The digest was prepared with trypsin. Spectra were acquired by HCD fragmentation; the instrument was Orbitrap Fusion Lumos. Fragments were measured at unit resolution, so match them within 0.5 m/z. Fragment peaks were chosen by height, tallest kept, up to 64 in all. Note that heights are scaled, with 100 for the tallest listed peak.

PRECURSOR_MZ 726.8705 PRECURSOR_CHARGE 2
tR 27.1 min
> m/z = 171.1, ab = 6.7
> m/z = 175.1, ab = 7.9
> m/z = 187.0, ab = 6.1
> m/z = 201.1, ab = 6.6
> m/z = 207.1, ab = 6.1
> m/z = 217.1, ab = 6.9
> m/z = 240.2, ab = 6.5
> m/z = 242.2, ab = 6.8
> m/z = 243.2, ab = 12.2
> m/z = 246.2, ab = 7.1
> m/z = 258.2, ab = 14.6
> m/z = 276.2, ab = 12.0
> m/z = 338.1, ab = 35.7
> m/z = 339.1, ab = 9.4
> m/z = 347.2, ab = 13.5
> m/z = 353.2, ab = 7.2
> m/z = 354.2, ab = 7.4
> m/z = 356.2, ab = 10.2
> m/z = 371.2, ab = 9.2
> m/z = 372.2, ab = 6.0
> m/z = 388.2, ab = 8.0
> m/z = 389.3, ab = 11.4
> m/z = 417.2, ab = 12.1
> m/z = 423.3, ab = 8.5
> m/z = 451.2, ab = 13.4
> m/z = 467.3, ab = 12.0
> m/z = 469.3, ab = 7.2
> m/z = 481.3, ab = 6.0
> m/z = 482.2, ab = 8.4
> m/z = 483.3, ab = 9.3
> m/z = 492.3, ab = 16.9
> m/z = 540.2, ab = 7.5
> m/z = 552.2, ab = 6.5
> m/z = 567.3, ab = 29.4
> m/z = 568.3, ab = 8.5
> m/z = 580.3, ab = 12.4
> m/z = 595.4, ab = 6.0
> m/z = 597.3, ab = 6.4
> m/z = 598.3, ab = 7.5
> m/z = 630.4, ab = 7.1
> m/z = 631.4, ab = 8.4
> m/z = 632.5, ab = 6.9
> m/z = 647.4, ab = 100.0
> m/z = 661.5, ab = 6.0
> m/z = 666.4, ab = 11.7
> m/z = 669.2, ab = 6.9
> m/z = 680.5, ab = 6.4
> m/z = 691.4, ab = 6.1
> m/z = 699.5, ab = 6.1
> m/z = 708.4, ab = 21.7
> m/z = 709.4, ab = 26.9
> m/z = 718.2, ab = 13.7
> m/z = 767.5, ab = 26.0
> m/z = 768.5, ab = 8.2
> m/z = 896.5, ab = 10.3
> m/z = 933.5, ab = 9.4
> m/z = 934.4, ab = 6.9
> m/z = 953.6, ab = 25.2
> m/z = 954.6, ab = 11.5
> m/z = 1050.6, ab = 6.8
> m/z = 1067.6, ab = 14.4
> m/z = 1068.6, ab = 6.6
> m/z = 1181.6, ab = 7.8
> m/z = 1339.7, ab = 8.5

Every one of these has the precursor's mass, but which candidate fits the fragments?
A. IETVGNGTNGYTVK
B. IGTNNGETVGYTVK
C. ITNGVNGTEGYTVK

(B)

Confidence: very strong
Explained peaks: 171.1 -> b2, 246.2 -> y2, 347.2 -> y3, 482.2 -> b5-H2O, 483.3 -> b5-NH3, 492.3 -> y4-H2O, 540.2 -> b6-NH3, 567.3 -> y5, 568.3 -> y5 isotope, 666.4 -> y6, 718.2 -> prec-H2O^2, 767.5 -> y7, 768.5 -> y7 isotope, 896.5 -> y8, 953.6 -> y9, 954.6 -> y9 isotope, 1050.6 -> y10-NH3, 1067.6 -> y10, 1068.6 -> y10 isotope, 1181.6 -> y11, 1339.7 -> y13